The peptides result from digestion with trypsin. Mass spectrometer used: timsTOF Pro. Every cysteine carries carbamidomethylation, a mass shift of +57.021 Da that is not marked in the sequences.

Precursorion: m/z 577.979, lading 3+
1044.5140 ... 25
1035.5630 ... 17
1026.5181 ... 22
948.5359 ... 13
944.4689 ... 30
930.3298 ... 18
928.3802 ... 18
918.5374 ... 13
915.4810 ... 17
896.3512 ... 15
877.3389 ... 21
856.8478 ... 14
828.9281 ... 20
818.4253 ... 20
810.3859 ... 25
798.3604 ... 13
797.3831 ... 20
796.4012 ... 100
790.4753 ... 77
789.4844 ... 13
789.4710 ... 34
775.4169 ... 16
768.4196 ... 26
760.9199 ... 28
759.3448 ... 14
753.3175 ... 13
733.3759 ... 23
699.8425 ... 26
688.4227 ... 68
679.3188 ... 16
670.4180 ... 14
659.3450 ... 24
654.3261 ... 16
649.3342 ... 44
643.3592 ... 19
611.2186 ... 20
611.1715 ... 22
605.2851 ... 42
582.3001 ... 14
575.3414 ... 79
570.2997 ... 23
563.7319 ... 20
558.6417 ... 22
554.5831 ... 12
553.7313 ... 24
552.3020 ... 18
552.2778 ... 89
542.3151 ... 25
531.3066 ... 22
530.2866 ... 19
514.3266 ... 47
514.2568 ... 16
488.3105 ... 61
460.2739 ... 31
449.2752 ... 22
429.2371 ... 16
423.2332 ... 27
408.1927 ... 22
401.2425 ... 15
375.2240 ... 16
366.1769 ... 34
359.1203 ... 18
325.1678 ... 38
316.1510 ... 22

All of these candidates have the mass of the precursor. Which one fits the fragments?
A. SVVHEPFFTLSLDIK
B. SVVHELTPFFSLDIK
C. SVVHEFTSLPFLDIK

Selected: A, SVVHEPFFTLSLDIK.

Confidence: 0.99
What each peak is: 375.22: y_3, 488.31: y_4, 575.34: y_5, 688.42: y_6, 789.47: y_7, 542.32: y_9(2+), 423.23: b_4, 552.28: b_5, 649.33: b_6, 325.17: b_6(2+), 796.40: b_7, 1044.51: b_9, 670.42: y_6-H2O, 918.54: y_8-H2O, 1026.52: b_9-H2O, 570.30: b_10-H2O(2+), 316.15: internal SLD, 366.18: internal VHE, 429.24: internal LSLD